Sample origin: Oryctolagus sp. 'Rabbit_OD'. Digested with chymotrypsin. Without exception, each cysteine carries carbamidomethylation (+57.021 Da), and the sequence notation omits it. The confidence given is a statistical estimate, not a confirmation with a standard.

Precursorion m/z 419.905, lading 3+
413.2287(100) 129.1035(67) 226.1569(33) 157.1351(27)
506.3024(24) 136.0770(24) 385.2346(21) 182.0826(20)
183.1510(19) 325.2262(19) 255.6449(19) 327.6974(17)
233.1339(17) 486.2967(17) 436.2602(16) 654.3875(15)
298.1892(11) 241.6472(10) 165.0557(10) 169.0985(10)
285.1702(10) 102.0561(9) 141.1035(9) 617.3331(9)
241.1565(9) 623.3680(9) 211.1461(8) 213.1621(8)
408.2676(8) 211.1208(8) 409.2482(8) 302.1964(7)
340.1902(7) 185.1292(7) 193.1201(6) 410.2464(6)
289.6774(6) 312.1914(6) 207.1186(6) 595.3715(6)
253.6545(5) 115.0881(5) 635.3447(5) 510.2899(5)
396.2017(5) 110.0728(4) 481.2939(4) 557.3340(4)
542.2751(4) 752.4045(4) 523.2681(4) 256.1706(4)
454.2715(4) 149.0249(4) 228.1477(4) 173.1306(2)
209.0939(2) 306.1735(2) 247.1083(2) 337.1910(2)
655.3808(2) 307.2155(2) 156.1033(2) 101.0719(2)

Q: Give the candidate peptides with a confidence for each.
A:
1. ARGQPLEPKVY (0.99)

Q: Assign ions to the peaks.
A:
immonium Q: 101.0719
immonium E: 102.0561
immonium Y: 136.0770
y1: 182.0826
b4^2+: 207.1186
b2-NH3: 211.1208
b2: 228.1477
y4^2+: 253.6545
b5^2+: 255.6449
b3: 285.1702
b6^2+: 312.1914
int(PKV): 325.2262
int(PLE): 340.1902
a4: 385.2346
b4-NH3: 396.2017
y3: 409.2482
b4: 413.2287
int(EPKV): 454.2715
y4: 506.3024
a6: 595.3715
y5-H2O: 617.3331
b6: 623.3680
y5: 635.3447
b7: 752.4045

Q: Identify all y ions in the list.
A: y1, y3, y4 and y5.

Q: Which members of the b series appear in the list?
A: b2, b3, b4, b5, b6 and b7.